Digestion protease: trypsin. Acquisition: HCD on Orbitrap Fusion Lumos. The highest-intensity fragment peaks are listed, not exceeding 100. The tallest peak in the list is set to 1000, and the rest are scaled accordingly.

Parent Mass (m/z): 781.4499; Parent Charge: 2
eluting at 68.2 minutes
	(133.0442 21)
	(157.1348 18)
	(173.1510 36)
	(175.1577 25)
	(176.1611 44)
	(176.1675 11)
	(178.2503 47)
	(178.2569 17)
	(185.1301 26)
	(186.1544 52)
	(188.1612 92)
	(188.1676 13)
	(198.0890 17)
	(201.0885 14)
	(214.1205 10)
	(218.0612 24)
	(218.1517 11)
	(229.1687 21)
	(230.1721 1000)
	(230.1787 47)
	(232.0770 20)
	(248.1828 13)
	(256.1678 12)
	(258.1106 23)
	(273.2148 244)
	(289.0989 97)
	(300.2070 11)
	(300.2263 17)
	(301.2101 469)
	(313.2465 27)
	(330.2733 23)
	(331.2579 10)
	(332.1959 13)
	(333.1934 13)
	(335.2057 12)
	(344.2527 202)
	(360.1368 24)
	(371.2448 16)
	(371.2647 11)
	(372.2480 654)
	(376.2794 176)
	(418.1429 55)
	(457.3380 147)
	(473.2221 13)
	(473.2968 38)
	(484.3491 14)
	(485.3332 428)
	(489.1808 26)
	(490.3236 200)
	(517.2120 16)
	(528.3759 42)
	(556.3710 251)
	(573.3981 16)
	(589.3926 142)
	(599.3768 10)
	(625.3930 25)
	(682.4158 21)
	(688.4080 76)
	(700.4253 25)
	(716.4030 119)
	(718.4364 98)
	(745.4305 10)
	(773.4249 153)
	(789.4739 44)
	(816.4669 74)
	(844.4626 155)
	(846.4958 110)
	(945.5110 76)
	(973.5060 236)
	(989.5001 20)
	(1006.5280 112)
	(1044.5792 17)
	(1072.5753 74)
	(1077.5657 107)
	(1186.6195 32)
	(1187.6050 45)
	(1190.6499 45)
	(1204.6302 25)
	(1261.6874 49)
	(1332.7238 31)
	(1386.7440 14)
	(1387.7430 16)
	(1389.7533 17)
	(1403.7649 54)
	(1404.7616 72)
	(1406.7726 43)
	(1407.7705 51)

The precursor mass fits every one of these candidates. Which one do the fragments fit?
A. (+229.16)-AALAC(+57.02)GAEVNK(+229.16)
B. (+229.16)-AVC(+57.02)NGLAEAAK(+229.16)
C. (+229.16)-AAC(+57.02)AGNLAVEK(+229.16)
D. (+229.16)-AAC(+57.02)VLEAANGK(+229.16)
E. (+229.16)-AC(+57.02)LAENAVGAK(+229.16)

A, namely (+229.16)-AALAC(+57.02)GAEVNK(+229.16). The b and y ions that match come to 20 for A, 6 for B, 6 for C, 6 for D and 4 for E.

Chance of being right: 99%
Annotation: C(cam) immonium (133.0442), AL-CO internal (157.1348), AL internal (185.1301), AE internal (201.0885), VN internal (214.1205), C(+57.02)G internal (218.0612), intact tag (230.1721), AC(+57.02) internal (232.0770), ALA internal (256.1678), GAE internal (258.1106), a1 (273.2148), AC(+57.02)G internal (289.0989), b1 (301.2101), a2 (344.2527), AC(+57.02)GA internal (360.1368), b2 (372.2480), y1 (376.2794), C(+57.02)GAE internal (418.1429), a3 (457.3380), y2-NH3 (473.2968), b3 (485.3332), y2 (490.3236), a4 (528.3759), b4 (556.3710), y3 (589.3926), a5 (688.4080), y4-H2O (700.4253), b5 (716.4030), y4 (718.4364), a6 (745.4305), b6 (773.4249), y5 (789.4739), a7 (816.4669), b7 (844.4626), y6 (846.4958), a8 (945.5110), b8 (973.5060), y7-NH3 (989.5001), y7 (1006.5280), a9 (1044.5792), b9 (1072.5753), y8 (1077.5657), b10 (1186.6195), y9 (1190.6499), y10 (1261.6874)